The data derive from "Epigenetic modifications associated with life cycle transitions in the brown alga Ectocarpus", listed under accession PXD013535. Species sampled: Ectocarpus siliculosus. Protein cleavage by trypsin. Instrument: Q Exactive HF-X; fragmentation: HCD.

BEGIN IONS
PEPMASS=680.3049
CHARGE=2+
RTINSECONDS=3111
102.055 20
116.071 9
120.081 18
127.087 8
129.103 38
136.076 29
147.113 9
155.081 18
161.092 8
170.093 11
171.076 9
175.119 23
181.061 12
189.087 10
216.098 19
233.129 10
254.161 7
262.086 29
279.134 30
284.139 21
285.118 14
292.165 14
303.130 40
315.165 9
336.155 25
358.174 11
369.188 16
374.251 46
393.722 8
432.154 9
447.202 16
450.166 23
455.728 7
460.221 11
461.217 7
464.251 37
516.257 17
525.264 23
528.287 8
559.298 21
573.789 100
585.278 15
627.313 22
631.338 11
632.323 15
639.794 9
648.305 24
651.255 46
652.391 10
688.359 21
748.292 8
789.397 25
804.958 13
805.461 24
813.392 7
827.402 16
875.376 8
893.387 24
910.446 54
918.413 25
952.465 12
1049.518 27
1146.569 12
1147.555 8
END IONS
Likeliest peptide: STNM[+15.9949]PWYKGPY
How sure: firm, 99%
Formula: C63H86N14O18S; Calculated monoisotopic mass: 1358.5965 Da; Error: -0.9 ppm; Backbone bonds with an ion: 8 of 10; From protein: Elongation factor 1-alpha (EEF1A2, D7FZS6); Protein positions: 205-215; Organism: Ectocarpus siliculosus
Fragment annotation: {"279.13": "y2", "336.16": "y3", "464.25": "y4", "627.31": "y5", "813.39": "y6", "910.45": "y7", "455.73": "y7(2+)", "189.09": "b2", "303.13": "b3", "450.17": "b4", "171.08": "b2-H2O", "285.12": "b3-H2O", "432.15": "b4-H2O", "161.09": "a2", "648.31": "parent-CH4SO(2+)", "447.20": "internal PWY", "632.32": "internal PWYKG", "136.08": "imm. Y"}